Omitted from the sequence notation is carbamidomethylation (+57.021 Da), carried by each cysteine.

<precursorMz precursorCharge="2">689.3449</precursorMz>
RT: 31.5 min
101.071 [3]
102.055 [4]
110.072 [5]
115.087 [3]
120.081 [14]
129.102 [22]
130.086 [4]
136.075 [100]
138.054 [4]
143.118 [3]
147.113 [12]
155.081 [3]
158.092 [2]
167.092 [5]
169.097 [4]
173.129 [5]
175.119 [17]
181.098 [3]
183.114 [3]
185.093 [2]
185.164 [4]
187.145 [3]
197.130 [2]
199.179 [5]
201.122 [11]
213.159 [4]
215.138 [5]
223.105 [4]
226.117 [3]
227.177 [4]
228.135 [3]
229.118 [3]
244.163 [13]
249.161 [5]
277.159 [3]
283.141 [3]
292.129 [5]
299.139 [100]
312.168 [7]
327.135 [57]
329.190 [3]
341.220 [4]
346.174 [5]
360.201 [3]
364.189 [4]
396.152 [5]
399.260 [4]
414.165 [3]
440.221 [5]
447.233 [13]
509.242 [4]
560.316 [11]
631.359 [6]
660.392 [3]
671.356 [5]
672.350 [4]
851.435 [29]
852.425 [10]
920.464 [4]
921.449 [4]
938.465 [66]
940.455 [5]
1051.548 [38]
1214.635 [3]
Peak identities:
- 175.119: y(1)
- 360.201: y(3)
- 447.233: y(4)
- 560.316: y(5)
- 631.359: y(6)
- 851.435: y(8)
- 938.465: y(9)
- 1051.548: y(10)
- 1214.635: y(11)
- 327.135: b(2)
- 440.221: b(3)
- 158.092: y(1)-17
- 671.356: y(7)-17
- 920.464: y(9)-18
- 921.449: y(9)-17
- 509.242: b(4)-18
- 299.139: a(2)
- 292.129: internal-YGA
- 364.189: internal-YIS
- 136.075: imm(Y)
Putative peptide: YYISYGALSANR
Confidence: 0.99
Modified residues: none
Molecular formula: C63H92N16O19
Monoisotopic mass: 1376.6725 Da
Error: +2.0 ppm
Matched intensity: 68%

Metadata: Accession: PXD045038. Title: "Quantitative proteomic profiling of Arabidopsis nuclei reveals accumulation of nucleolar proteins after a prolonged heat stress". Sample origin: Arabidopsis thaliana. Recorded for this sample: strain: Col-0; material: seedling nuclei; time: 15-day-old seedlings; medium: MS medium with 1% sucrose; extract: nuclear protein extract. Peptides were generated by digestion with trypsin. The spectra were recorded on Q Exactive Plus.